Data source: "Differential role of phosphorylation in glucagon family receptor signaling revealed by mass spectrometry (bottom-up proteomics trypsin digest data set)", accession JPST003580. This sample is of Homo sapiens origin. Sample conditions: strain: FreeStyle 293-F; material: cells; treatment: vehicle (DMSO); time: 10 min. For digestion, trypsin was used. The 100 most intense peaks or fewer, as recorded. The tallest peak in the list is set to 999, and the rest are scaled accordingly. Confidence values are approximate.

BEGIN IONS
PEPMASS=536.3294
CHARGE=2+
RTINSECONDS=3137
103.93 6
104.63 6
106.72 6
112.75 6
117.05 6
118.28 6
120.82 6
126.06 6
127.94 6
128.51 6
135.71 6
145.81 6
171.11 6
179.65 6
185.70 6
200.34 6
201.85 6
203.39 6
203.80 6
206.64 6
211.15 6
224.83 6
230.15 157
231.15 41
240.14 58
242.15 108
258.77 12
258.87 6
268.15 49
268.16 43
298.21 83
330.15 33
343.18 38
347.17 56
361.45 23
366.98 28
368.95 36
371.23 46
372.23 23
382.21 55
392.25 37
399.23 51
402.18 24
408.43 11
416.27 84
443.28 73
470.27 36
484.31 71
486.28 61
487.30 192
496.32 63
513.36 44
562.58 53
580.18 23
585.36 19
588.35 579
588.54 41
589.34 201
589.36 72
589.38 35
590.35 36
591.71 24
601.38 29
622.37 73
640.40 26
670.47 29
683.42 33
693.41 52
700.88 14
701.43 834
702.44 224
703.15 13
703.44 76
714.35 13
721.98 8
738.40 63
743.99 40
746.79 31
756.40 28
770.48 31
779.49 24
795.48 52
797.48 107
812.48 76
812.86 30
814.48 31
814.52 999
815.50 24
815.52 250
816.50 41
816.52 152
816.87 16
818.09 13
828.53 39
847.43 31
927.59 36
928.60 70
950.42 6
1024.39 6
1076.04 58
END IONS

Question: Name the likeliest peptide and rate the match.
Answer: (cam)-SLILTALQR, probability 0.90

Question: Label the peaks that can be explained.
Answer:
mz,ion
230.15,a2
240.14,b2-H2O
242.15,LQ internal
371.23,b3
372.23,b3 isotope
399.23,y3-NH3
416.27,y3
470.27,y4-NH3
484.31,b4
487.30,y4
585.36,b5
588.35,y5
589.34,y5 isotope
590.35,y5 2nd isotope
683.42,y6-H2O
701.43,y6
702.44,y6 isotope
703.44,y6 2nd isotope
797.48,y7-NH3
814.52,y7
815.52,y7 isotope
816.52,y7 2nd isotope
927.59,y8

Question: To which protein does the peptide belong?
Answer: Importin-4 (IPO4, Q8TEX9), residues 82 to 90.

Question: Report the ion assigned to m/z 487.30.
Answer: The annotation at m/z 487.30 is y4, which stands for the last 4 residues (ALQR), charge 1+.

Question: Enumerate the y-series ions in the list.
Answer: y3, y4, y5, y6, y7 and y8.

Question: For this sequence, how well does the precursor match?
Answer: By calculation the m/z is 536.3297, which means an error of -0.5 ppm.